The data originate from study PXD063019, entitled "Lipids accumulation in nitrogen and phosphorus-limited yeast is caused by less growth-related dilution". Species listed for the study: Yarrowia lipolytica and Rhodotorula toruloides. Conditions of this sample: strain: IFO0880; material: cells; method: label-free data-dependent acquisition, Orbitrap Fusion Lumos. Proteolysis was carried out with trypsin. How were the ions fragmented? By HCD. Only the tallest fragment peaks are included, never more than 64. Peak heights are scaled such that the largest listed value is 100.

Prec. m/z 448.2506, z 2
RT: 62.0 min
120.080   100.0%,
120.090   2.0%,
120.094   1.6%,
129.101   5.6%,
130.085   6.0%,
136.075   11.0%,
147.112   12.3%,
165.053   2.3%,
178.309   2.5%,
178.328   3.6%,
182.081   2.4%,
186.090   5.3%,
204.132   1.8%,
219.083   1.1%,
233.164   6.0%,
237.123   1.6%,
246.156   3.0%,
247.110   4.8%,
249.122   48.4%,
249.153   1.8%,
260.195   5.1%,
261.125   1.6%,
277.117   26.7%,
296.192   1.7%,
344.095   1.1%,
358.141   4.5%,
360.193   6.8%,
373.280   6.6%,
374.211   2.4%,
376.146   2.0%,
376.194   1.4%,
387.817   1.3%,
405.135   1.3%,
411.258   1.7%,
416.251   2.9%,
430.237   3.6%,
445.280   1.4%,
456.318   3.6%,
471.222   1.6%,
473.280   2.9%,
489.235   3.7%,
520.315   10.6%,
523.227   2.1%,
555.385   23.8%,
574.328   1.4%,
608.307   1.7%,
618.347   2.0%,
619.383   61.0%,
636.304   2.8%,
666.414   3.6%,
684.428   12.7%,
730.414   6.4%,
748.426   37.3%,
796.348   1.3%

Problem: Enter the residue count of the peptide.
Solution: 7 residues long.

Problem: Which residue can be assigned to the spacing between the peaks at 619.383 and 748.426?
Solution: That is a gap of 129.043, so it matches glutamate (E) (residue mass 129.043).

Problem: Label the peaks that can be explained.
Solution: [(147.112, "y1 +K"), (260.195, "y2 +L"), (373.280, "y3 +L"), (520.315, "y4 +M[Oxidation]"), (619.383, "y5 +V"), (748.426, "y6 +E"), (277.117, "b2 +FE"), (636.304, "b5 +VM[Oxidation]L"), (129.101, "y1-H2O"), (130.085, "y1-NH3"), (456.318, "y4-CH4SO"), (555.385, "y5-CH4SO"), (684.428, "y6-CH4SO"), (730.414, "y6-H2O"), (249.122, "a2"), (608.307, "a5"), (416.251, "prec-CH4SO++"), (247.110, "int VM[Oxidation]"), (261.125, "int M[Oxidation]L"), (360.193, "int VM[Oxidation]L"), (374.211, "int M[Oxidation]LL"), (473.280, "int VM[Oxidation]LL"), (489.235, "int EVM[Oxidation]L"), (120.080, "immonium F")]

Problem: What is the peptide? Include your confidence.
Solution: {"FEVM[Oxidation]LLK": 0.99}